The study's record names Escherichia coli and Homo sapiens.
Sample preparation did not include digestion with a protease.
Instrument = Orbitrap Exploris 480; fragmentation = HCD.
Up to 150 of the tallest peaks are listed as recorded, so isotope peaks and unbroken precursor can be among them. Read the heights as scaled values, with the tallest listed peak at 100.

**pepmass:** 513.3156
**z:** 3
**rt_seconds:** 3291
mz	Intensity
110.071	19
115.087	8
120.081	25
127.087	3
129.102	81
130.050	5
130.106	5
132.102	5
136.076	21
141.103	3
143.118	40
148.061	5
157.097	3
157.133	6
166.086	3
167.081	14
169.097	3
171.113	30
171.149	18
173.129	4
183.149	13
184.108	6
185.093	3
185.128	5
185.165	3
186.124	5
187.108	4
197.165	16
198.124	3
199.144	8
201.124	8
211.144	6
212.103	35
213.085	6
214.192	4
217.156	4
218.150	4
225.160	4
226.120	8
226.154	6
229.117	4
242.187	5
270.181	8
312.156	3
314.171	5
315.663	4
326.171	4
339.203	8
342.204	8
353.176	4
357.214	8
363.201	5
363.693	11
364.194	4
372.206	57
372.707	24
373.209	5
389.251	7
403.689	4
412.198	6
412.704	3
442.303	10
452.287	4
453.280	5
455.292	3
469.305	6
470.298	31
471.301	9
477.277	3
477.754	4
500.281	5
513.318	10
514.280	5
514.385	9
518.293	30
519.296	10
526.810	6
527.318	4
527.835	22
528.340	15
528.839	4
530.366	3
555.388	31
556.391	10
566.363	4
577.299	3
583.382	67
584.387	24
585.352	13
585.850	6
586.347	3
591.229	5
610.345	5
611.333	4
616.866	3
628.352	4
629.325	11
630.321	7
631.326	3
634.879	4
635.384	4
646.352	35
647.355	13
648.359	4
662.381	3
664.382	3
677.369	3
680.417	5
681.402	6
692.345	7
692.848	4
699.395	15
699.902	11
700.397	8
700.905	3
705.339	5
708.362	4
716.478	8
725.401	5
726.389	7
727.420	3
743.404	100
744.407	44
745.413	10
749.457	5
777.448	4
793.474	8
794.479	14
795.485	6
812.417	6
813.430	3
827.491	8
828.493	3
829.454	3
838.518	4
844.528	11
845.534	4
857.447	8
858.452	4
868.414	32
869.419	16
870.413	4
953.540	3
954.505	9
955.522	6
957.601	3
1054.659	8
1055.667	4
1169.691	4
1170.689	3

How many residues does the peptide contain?
15 residues.

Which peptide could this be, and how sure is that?
AVVVDPIQSVKGKVV [high]

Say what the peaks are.
143.118,a2
171.113,b2
173.129,y3 2+
199.144,y2-H2O
217.156,y2
242.187,a3
270.181,b3
470.298,y9-H2O 2+
513.318,parent 3+
527.835,y10 2+
528.340,y10 2+ M+1
528.839,y10 2+ M+2
530.366,y5
585.352,y11 2+
585.850,y11 2+ M+1
586.347,y11 2+ M+2
634.879,y12 2+
635.384,y12 2+ M+1
827.491,y8-NH3
828.493,y8-NH3 M+1
844.528,y8
845.534,y8 M+1
957.601,y9
1054.659,y10
1055.667,y10 M+1
1169.691,y11
1170.689,y11 M+1
Likely co-fragmented peptide: KIDIIPNPQERTL (3+, m/z 512.96): y1 132.102, b3 357.214, y3 389.251, y4 518.293, b5 583.382, y5 646.352, y6 743.404, b7 794.479, y7 857.447, y8 954.505